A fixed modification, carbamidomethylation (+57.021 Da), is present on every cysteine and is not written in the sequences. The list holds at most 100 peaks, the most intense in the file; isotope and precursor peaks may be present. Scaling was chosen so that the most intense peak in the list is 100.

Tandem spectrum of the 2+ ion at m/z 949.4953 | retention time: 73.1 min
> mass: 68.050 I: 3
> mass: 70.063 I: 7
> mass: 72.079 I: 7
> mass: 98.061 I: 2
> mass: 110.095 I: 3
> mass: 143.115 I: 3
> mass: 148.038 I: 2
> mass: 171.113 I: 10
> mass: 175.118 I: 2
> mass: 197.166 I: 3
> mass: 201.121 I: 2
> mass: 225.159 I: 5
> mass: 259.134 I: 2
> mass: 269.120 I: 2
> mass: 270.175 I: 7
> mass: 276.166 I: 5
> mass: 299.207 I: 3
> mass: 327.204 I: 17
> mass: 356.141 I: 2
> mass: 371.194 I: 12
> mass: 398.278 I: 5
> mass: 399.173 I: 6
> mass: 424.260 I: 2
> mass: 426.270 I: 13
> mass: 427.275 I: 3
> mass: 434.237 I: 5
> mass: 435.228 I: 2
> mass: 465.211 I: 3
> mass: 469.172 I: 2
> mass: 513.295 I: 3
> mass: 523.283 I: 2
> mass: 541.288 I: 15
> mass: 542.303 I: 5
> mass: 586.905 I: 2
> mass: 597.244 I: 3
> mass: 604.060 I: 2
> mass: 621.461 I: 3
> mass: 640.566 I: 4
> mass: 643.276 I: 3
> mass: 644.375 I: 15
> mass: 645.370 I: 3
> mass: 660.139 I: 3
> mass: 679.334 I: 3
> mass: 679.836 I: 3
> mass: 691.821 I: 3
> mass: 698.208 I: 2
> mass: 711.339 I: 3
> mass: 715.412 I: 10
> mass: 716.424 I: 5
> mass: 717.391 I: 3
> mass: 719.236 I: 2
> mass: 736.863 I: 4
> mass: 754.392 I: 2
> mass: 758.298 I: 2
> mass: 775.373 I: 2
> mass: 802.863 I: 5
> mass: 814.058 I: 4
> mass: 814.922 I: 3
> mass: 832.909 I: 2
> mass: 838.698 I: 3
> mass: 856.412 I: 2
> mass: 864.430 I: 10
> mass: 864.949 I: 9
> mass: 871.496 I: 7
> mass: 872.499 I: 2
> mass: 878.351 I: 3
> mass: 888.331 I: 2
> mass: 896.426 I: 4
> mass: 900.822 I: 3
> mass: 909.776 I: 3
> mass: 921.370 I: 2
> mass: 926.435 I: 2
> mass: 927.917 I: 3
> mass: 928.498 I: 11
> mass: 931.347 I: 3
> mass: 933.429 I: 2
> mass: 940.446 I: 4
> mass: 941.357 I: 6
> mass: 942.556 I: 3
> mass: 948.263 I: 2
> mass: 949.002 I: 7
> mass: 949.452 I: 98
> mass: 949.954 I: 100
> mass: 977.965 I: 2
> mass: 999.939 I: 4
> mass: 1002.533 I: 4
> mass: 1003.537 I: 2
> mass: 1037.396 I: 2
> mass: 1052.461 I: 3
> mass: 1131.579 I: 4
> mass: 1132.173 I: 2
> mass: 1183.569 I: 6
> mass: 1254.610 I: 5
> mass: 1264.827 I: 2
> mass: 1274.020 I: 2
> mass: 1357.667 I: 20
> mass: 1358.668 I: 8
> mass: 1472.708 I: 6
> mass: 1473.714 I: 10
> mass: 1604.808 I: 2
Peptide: AVVGVDPEEMGVAPISATR - 0.99
Modifications: none
Calculated mass: 1896.9615 Da
Mass error: +7.7 ppm
Cleavages seen: 12 of 18
Taxon: Haloferax mediterranei
Observed mass: 1896.976 Da
Residues whose order the peaks leave open: A1-V2, V3-G4, P7-E8, G11-V12, P14-I15, S16-A17
Peak labels: y13+ at 1357.667, b4+ at 327.204, b6+ at 541.288, y6+ at 644.375, b5+ at 426.270, int. VGVD at 371.194, y14+ isotope at 1473.714, y17++ at 864.430, b2+ at 171.113, y7+ at 715.412, y13+ isotope at 1358.668, y9+ at 871.496, imm V at 72.079, imm P at 70.063, y14+ at 1472.708, b12+ at 1183.569, a5+ at 398.278, b13+ at 1254.610, y4+ at 434.237, y2+ at 276.166, b9+ at 896.426, y10+ at 1002.533, y11+ at 1131.579, y14++ at 736.863, int. PEEMGV at 643.276, b5+ isotope at 427.275, y13++ at 679.334, a4+ at 299.207, y13++ isotope at 679.836, a2+ at 143.115, y9+ isotope at 872.499, y1+ at 175.118, int. IS at 201.121, b17-H2O+ at 1604.808, y10+ isotope at 1003.537, b6-H2O+ at 523.283

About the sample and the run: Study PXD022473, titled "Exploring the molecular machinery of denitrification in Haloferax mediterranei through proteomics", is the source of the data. Biological source: Haloferax mediterranei ATCC 33500. Sample details: strain: R-4 (ATCC 33500); material: membrane fraction (detergent micelles); genotype: wild type; treatment: anaerobic with 50 mM nitrate (denitrifying); time: 6 days anaerobic incubation; medium: 20% salt water with 0.5% yeast extract; extract: Triton X-100 solubilised membrane proteins; method: reversed-phase peptide LC, positive ESI QTOF, Auto MS/MS. Protease used: trypsin. Fragmentation by CID.